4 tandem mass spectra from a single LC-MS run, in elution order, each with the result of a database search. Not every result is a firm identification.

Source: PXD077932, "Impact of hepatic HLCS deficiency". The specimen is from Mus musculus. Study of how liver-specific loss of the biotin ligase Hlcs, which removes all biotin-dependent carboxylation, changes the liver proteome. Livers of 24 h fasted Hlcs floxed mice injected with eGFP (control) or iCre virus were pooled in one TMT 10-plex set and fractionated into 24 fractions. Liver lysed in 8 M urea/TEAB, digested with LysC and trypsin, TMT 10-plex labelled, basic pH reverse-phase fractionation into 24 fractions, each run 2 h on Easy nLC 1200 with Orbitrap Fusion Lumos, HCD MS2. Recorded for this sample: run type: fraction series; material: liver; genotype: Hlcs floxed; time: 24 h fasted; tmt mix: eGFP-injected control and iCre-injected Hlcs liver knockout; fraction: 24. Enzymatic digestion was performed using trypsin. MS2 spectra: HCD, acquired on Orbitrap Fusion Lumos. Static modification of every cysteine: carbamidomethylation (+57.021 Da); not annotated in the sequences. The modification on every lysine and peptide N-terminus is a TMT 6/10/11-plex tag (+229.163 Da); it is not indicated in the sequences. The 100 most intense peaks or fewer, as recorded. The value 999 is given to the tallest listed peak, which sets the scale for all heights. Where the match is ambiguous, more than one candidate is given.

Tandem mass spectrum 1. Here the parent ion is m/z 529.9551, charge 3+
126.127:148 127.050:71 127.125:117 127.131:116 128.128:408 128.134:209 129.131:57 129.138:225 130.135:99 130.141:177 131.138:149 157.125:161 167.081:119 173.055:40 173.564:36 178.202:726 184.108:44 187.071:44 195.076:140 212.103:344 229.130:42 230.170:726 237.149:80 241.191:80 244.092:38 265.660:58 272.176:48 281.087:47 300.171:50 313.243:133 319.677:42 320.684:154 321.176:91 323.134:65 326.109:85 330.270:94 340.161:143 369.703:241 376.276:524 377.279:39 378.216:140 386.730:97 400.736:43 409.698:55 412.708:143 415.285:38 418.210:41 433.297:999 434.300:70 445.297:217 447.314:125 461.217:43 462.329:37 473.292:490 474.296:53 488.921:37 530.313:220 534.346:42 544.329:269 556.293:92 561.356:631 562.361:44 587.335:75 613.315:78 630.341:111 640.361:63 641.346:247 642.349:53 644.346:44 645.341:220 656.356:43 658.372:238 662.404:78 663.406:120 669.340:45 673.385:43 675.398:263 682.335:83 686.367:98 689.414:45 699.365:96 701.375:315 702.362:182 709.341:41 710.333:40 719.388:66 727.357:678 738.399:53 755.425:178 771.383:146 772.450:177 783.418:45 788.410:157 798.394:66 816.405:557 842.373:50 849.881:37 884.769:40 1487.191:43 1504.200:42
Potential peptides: no confident match
Observed mass: 1586.843 Da

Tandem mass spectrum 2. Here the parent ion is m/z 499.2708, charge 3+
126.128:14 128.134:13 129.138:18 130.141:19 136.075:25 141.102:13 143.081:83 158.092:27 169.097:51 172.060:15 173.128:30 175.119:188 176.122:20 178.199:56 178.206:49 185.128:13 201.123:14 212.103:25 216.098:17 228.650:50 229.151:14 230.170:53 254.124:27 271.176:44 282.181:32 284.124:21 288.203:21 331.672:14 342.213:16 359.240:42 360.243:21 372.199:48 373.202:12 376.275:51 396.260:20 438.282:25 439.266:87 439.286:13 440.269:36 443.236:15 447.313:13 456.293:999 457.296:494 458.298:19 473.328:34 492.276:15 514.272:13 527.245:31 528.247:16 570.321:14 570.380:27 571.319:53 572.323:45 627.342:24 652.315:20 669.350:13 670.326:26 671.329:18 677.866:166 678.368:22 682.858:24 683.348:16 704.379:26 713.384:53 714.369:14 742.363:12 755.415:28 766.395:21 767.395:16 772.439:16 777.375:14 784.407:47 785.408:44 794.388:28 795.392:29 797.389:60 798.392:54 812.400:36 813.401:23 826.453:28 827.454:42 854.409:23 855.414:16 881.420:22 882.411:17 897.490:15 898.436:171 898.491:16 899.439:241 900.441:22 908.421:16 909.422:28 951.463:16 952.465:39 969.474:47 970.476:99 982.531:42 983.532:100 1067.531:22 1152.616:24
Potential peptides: unidentified
Observed mass: 1494.791 Da

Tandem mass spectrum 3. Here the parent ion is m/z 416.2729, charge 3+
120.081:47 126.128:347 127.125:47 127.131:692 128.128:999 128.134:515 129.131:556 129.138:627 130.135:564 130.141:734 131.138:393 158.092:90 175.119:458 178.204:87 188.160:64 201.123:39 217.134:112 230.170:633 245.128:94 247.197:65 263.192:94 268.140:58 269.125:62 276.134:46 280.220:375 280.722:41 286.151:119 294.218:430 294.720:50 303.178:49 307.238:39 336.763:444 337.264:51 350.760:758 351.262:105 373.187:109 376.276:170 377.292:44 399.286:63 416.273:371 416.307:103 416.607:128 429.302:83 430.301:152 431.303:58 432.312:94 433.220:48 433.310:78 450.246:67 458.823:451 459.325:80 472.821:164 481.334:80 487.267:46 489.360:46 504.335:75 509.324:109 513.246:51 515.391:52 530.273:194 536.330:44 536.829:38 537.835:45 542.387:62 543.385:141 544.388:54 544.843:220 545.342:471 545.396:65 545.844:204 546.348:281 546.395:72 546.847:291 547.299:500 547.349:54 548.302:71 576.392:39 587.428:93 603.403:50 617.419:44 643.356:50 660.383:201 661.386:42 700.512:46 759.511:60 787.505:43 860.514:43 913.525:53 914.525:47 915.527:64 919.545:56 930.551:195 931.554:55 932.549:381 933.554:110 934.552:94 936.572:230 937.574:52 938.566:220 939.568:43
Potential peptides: no reliable match
Observed mass: 1245.797 Da

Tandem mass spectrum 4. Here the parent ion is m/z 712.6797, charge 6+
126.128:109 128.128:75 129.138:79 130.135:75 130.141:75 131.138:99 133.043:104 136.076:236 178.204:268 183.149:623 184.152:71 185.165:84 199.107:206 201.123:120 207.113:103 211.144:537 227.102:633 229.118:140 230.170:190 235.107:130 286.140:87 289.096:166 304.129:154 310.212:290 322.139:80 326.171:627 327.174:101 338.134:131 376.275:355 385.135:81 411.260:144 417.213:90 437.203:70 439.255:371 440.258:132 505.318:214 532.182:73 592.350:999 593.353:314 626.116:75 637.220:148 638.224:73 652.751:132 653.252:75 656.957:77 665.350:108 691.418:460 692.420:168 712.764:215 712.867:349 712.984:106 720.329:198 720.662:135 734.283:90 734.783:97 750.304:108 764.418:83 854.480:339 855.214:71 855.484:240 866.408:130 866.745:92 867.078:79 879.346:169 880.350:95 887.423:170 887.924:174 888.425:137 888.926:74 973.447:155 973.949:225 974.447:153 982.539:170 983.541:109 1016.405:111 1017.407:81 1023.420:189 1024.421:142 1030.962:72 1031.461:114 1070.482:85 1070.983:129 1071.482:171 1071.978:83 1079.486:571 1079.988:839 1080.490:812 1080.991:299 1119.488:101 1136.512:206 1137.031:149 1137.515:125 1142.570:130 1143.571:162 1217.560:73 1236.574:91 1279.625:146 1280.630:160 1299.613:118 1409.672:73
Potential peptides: no peptide assigned
Observed mass: 4270.035 Da